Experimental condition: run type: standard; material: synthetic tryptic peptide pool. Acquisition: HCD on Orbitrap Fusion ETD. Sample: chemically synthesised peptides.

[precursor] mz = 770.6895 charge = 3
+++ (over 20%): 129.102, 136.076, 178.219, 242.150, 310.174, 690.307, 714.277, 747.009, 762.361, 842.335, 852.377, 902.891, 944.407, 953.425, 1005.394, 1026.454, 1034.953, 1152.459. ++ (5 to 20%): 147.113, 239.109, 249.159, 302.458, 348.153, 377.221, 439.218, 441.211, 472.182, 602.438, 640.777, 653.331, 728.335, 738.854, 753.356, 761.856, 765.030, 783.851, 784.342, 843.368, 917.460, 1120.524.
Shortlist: {"AGLYTTHTGQKFYQC[Carbamidomethyl]DEYK": "99%"}
Elemental formula: C103H148N26O33S
Calculated monoisotopic mass: 2309.0423 Da
Intensity explained: 81%
Observed mass: 2309.047 Da
Order not shown by the fragments: G2-L3, T8-Q10, C15-D16
What each peak is:
| m/z | ion |
|---|---|
| 147.11 | y1 |
| 310.17 | y2 |
| 439.22 | y3 |
| 714.28 | y5 |
| 842.34 | y6 |
| 1005.39 | y7 |
| 1152.46 | y8 |
| 640.78 | y9^2 |
| 783.85 | y12^2 |
| 852.38 | y13^2 |
| 902.89 | y14^2 |
| 953.43 | y15^2 |
| 1034.95 | y16^2 |
| 690.31 | y16^3 |
| 747.01 | y18^3 |
| 242.15 | b3 |
| 653.33 | b12^2 |
| 129.10 | y1-18 |
| 843.37 | y13-18^2 |
| 944.41 | y15-18^2 |
| 1026.45 | y16-17^2 |
| 239.11 | int(TH) |
| 441.21 | int(TTHT) |
| 136.08 | immonium Y |
| 784.34 | y12^2 iso1 |